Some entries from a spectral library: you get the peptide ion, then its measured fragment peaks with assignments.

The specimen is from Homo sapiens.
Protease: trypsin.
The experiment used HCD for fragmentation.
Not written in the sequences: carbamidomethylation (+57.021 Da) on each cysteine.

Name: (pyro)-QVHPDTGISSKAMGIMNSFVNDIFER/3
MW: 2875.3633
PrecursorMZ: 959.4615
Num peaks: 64
104.053 8 M immonium
110.072 100 H immonium
120.081 36 F immonium
127.087 6
129.102 49
133.043 7
136.076 23
143.118 9
165.102 5
175.119 31 y1
183.149 5
211.144 5
212.103 12
213.087 5 int PD
216.134 7 int SK
242.150 5
258.108 6
260.106 6 int AMG
276.134 7
302.153 5 int MGI
307.143 11
311.170 11
320.171 35 a3
325.186 9
339.166 8
348.166 87 b3
371.154 6 int PDTG
434.202 5 y3-NH3
451.231 13 y3
456.247 9
484.241 6 int PDTGI
560.245 15 b5
564.315 33 y4
590.275 18
593.795 8 b12-H2O^2
600.348 6
602.801 7 b12^2
643.280 5 b6-H2O
661.292 7 b6
675.348 7
679.340 8 y5
718.313 15 b7
739.377 7
749.439 5
793.383 22 y6
803.405 9 a8
831.398 25 b8
839.424 11
857.436 6
886.494 6
892.451 21 y7
900.418 11 b9-H2O
918.429 11 b9
969.432 5
970.448 5
987.451 9 b10-H2O
1004.479 6
1005.471 9 b10
1022.488 12 y8-NH3
1039.522 17 y8
1126.553 21 y9
1240.595 21 y10
1371.637 22 y11
1541.739 10 y13
Confidence: 0.99